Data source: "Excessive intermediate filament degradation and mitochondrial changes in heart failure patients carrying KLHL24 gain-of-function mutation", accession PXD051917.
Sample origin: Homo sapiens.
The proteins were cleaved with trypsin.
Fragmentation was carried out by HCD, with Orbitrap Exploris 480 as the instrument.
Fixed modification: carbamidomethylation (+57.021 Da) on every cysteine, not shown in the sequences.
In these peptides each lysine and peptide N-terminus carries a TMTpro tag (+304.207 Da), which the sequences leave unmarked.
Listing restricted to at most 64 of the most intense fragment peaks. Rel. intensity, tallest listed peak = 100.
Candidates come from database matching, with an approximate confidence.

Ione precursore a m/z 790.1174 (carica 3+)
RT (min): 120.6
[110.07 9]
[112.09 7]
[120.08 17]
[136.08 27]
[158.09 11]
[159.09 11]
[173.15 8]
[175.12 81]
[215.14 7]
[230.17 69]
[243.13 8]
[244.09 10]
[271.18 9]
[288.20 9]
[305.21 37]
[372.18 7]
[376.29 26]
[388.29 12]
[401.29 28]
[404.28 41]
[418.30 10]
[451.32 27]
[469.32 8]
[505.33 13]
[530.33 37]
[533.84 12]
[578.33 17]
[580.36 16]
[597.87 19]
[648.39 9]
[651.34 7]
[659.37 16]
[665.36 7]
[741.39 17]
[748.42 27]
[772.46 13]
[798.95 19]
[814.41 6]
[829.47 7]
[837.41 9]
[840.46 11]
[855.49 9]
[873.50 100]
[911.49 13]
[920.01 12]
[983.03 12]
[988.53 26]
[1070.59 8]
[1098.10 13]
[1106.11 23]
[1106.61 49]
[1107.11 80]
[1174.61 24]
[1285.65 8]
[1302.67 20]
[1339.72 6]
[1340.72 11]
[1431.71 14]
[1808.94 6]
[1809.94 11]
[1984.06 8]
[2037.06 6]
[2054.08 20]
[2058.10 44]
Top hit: VTKEQWDTIEELIR 99%
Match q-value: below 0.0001; Protein match: 2,4-dienoyl-CoA reductase [(3E)-enoyl-CoA-producing], mitochondrial (DECR1, Q16698); Residues: 317-330; Taxon: Homo sapiens; Measured neutral mass: 2367.330 Da; Residues the ladder does not order: none
Ion assignments: {"175.12": "y(1)", "288.20": "y(2)", "401.29": "y(3)", "530.33": "y(4)", "659.37": "y(5)", "772.46": "y(6)", "873.50": "y(7)", "988.53": "y(8)", "1174.61": "y(9)", "1302.67": "y(10)", "1431.71": "y(11)", "983.03": "y(13)^2", "404.28": "b(1)", "505.33": "b(2)", "469.32": "b(3)^2", "533.84": "b(4)^2", "597.87": "b(5)^2", "748.42": "b(7)^2", "798.95": "b(8)^2", "855.49": "b(9)^2", "920.01": "b(10)^2", "158.09": "y(1)-NH3", "271.18": "y(2)-NH3", "1285.65": "y(10)-NH3", "911.49": "b(10)-NH3^2", "376.29": "a(1)", "215.14": "TI internal", "243.13": "IE internal", "372.18": "IEE internal", "112.09": "imm R-NH3", "159.09": "imm W", "305.21": "whole tag"}